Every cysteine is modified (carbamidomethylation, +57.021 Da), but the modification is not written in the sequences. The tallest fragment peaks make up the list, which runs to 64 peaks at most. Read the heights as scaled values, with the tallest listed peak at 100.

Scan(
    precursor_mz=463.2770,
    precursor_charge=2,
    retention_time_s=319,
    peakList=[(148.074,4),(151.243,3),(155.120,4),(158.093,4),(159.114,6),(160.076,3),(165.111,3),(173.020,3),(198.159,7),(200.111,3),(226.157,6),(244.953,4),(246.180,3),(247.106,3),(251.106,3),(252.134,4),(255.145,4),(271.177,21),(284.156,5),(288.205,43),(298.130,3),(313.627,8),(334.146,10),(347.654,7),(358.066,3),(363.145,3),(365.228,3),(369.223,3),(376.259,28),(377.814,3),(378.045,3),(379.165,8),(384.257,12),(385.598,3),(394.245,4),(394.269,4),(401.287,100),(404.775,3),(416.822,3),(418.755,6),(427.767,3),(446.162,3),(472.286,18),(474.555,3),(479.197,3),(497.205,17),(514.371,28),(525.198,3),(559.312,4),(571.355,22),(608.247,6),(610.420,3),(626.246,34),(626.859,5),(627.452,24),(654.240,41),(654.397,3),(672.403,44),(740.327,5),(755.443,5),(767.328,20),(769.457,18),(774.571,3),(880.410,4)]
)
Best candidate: FTYLILR - moderate
Neutral mass: 924.539 Da
Fragment assignments: 158.093 [y1-NH3], 271.177 [y2-NH3], 288.205 [y2], 384.257 [y3-NH3], 401.287 [y3], 514.371 [y4]

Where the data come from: The sample material stems from Plasmodium falciparum 3D7. Conditions of this sample: strain: 3D7. Peptides were generated by digestion with trypsin. Measurements were performed with impact II as the instrument.